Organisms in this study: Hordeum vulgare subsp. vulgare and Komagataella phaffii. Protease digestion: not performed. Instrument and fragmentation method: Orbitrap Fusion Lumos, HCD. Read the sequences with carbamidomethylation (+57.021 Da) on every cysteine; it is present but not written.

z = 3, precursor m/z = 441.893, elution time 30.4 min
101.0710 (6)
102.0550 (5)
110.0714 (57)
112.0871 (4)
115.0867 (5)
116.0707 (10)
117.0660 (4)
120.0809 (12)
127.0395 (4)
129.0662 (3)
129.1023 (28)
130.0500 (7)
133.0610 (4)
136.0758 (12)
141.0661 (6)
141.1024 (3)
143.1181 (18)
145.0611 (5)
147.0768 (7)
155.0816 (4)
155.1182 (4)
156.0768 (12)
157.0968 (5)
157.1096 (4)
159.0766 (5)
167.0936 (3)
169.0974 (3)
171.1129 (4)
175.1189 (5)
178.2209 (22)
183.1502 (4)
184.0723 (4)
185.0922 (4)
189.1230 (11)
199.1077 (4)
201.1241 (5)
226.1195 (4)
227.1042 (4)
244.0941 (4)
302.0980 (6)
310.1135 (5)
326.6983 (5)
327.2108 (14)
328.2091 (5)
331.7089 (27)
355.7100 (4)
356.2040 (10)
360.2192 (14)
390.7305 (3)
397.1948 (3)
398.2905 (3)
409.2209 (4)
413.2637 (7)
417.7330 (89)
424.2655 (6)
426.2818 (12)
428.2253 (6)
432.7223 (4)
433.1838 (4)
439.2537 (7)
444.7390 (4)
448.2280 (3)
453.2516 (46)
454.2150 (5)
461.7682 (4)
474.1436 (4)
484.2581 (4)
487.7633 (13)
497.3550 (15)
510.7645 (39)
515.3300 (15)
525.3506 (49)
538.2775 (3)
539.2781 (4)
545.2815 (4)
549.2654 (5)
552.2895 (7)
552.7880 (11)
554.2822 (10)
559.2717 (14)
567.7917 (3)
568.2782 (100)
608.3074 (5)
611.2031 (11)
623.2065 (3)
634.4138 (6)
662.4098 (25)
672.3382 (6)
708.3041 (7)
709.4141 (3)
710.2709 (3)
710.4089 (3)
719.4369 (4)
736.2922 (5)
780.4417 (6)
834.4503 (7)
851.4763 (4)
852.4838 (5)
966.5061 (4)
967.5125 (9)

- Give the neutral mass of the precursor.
  1322.657 Da, from (m/z − 1.00728) × 3.

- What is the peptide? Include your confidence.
  RAVVVHGDADDLG, near certain

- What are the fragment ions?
  110.0714 immonium H, 112.0871 immonium R-NH3, 171.1129 y2-H2O, 189.1230 y2, 244.0941 int GDA, 302.0980 int DAD, 310.1135 int HGD, 327.2108 b3, 331.7089 b6 2+, 360.2192 b7 2+, 398.2905 a4, 409.2209 b8-NH3 2+, 417.7330 b8 2+, 426.2818 b4, 444.7390 b9-NH3 2+, 453.2516 b9 2+, 497.3550 a5, 510.7645 b10 2+, 525.3506 b5, 559.2717 b11-H2O 2+, 568.2782 b11 2+, 634.4138 a6, 662.4098 b6, 719.4369 b7, 834.4503 b8

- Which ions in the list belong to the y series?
  y2.

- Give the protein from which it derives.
  Superoxide dismutase [Cu-Zn] (LOC123424819, F2DHH7, Hordeum vulgare), residues 114 to 126.

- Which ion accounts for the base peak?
  m/z 568.2782 corresponds to b11 2+, i.e. the first 11 residues (RAVVVHGDADD), charge 2+.

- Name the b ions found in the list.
  b3, b4, b5, b6, b7, b8, b9, b10 and b11.